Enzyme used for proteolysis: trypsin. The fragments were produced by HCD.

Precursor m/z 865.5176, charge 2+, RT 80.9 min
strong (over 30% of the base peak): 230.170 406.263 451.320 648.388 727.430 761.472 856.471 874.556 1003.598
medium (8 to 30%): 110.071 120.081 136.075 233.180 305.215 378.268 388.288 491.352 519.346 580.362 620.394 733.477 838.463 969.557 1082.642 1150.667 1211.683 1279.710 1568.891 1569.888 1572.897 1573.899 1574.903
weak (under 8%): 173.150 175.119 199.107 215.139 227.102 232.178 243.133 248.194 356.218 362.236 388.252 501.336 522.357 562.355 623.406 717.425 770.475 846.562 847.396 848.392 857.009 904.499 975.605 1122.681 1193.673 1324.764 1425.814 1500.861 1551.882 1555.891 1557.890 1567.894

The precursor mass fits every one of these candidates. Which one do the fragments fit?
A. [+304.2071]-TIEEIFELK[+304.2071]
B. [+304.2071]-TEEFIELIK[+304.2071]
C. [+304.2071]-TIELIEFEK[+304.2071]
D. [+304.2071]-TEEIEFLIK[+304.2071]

Best fit: C

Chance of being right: 99%
Peak identities:
mz,ion
648.39,b3
761.47,b4
451.32,y1
874.56,b5
406.26,b1
1003.60,b6
727.43,y3
856.47,y4
519.35,b2
580.36,y2
305.22,cleaved tag
969.56,y5
120.08,imm. F
1150.67,b7
1279.71,b8
733.48,a4
1082.64,y6
1211.68,y7
620.39,a3
838.46,y4-H2O
491.35,a2
378.27,a1
1324.76,y8
243.13,internal IE
356.22,internal IEL
846.56,a5
501.34,b2-H2O
975.61,a6
562.36,y2-H2O
857.01,parent-NH3^2+
215.14,internal IE-CO
1193.67,y7-H2O